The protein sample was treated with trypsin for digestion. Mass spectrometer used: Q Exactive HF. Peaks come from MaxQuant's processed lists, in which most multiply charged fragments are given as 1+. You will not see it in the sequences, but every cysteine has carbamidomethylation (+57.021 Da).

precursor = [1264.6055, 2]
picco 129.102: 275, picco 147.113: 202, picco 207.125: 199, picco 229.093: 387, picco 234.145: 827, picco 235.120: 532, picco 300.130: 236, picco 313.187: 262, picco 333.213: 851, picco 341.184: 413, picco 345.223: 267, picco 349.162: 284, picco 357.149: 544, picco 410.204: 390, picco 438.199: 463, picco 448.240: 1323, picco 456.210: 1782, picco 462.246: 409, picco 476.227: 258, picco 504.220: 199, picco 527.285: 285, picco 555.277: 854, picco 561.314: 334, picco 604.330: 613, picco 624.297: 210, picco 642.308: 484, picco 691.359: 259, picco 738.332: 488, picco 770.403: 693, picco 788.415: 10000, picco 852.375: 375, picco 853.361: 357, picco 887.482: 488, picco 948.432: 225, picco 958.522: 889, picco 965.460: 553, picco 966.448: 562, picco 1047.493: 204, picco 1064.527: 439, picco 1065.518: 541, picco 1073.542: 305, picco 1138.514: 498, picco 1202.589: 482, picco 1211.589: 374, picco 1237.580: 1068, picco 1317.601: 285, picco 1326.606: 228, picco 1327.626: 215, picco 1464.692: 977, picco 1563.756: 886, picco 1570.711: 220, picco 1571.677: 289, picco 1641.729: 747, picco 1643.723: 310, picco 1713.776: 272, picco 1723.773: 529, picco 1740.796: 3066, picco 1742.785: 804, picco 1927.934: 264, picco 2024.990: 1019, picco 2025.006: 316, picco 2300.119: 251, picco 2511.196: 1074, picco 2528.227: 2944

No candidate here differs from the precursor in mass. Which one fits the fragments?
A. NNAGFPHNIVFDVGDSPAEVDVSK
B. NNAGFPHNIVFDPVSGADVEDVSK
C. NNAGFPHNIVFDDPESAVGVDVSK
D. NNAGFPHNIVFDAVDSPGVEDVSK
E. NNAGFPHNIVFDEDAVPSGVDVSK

NNAGFPHNIVFDEDAVPSGVDVSK (E). Matched b and y ion counts: 21 for A, 21 for B, 22 for C, 21 for D and 27 for E.

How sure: 0.99
Ion assignments: 147.11 -> y1+, 234.15 -> y2+, 333.21 -> y3+, 448.24 -> y4+, 604.33 -> y6+, 691.36 -> y7+, 788.42 -> y8+, 887.48 -> y9+, 958.52 -> y10+, 1073.54 -> y11+, 1202.59 -> y12+, 1464.69 -> y14+, 1563.76 -> y15+, 1927.93 -> y18+, 2024.99 -> y19+, 2300.12 -> y22+, 229.09 -> b2+, 300.13 -> b3+, 357.15 -> b4+, 504.22 -> b5+, 738.33 -> b7+, 852.38 -> b8+, 965.46 -> b9+, 1064.53 -> b10+, 1211.59 -> b11+, 1641.73 -> b15+, 1740.80 -> b16+, 129.10 -> y1-H2O+, 770.40 -> y8-H2O+, 948.43 -> b9-NH3+, 1047.49 -> b10-NH3+, 1723.77 -> b16-NH3+, 476.23 -> a5+, 207.13 -> int PH-CO, 235.12 -> int PH, 341.18 -> int VPSG, 349.16 -> int PHN, 456.21 -> int PSGVD, 462.25 -> int PHNI, 555.28 -> int PSGVDV, 561.31 -> int PHNIV